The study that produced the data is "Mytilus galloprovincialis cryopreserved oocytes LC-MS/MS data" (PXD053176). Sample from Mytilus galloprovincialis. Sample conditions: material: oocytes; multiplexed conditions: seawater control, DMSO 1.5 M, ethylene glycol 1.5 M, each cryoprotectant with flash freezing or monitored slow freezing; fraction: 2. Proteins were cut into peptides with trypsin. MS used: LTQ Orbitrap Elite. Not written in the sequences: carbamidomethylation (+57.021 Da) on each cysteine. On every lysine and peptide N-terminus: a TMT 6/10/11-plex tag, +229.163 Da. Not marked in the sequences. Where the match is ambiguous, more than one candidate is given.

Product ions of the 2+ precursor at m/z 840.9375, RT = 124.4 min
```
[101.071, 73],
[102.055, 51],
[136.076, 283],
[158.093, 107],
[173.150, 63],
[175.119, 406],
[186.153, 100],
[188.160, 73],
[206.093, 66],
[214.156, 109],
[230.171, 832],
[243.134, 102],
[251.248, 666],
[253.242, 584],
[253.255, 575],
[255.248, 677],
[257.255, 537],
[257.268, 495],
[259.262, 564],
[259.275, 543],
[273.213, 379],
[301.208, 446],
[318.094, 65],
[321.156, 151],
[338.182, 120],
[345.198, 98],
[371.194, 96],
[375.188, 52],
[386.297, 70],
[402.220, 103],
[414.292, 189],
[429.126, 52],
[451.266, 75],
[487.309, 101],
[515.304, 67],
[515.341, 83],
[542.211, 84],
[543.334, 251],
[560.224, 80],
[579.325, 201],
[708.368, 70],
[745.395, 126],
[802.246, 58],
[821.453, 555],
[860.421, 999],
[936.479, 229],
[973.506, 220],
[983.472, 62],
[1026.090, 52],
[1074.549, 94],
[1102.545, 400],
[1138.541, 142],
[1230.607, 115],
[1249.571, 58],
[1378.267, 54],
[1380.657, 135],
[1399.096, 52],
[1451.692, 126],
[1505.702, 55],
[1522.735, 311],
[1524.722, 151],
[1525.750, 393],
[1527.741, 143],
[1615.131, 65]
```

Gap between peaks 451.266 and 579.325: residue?
Observed difference: 128.059. Matching residue: glutamine (Q). Residue mass: 128.059.

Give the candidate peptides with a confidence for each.
ALESDDLEQIYR (99%)

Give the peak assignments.
175.12 (y1), 338.18 (y2), 451.27 (y3), 579.33 (y4), 708.37 (y5), 821.45 (y6), 936.48 (y7), 1138.54 (y9), 1380.66 (y11), 301.21 (b1), 414.29 (b2), 543.33 (b3), 745.40 (b5), 860.42 (b6), 973.51 (b7), 1102.55 (b8), 1230.61 (b9), 158.09 (y1-NH3), 321.16 (y2-NH3), 402.22 (y6-H2O^2), 1249.57 (y10-H2O), 273.21 (a1), 386.30 (a2), 515.34 (a3), 1074.55 (a8), 243.13 (int. LE), 318.09 (int. SDD), 371.19 (int. LEQ), 101.07 (imm. Q), 102.06 (imm. E), 136.08 (imm. Y), 230.17 (whole tag)